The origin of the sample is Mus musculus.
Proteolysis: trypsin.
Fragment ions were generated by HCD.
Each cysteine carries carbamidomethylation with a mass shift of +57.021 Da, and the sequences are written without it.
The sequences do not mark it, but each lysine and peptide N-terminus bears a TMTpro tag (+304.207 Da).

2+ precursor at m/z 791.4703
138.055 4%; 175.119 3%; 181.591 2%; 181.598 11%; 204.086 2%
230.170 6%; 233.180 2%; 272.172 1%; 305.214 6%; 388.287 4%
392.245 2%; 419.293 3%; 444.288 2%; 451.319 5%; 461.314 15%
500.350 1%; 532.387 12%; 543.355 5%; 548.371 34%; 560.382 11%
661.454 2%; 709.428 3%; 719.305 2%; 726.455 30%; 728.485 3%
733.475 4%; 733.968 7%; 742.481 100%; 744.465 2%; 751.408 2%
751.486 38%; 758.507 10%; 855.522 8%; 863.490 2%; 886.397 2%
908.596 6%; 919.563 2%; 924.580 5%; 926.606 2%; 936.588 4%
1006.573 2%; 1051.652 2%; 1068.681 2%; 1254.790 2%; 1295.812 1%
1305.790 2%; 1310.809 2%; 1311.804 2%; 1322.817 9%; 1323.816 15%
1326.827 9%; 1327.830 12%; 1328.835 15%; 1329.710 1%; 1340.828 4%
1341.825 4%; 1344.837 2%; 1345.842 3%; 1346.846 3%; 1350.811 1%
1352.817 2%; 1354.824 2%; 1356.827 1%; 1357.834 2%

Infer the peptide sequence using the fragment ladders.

Precursor record: m/z 791.4703 | charge 2+ | neutral mass 1580.926 Da.

In the y series, reading runs from the C-terminus and begins at water plus a proton (19.018):
y1 451.319: +432.301 = K(+304.21)
y2 548.371: +97.052 = P
y3 661.454: +113.083 = L/I
y4 758.507: +97.053 = P
Subtracting the last y ion from MH+: 823.43 = a stretch that the mass alone does not identify

b ladder from the N-terminus, baseline proton = 1.007:
b1 461.314: +460.307 = R with the terminal +304.21
b2 560.382: +99.068 = V

The complement of y 758.507 lies 264.05 from b 560.382: a stretch that the mass alone does not identify

The steps fix RV[gap 264.05]PLPK, where a mass stands for residues that they leave open. L = Leu or Ile.

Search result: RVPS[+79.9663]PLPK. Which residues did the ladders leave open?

PS[+79.9663] weighs 264.051, for the gap of 264.05.
The peptide's calculated mass is 1580.930 Da.

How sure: very high, 99%
Fragment ions: y1+ 451.32 | y2+ 548.37 | y3+ 661.45 | y4+ 758.51 | b1+ 461.31 | b2+ 560.38 | y6-H3PO4+ 924.58 | b2-NH3+ 543.36 | b4-H3PO4+ 726.46 | b6-H3PO4+ 936.59 | a2+ 532.39 | precursor-H3PO4++ 742.48 | intact tag 305.21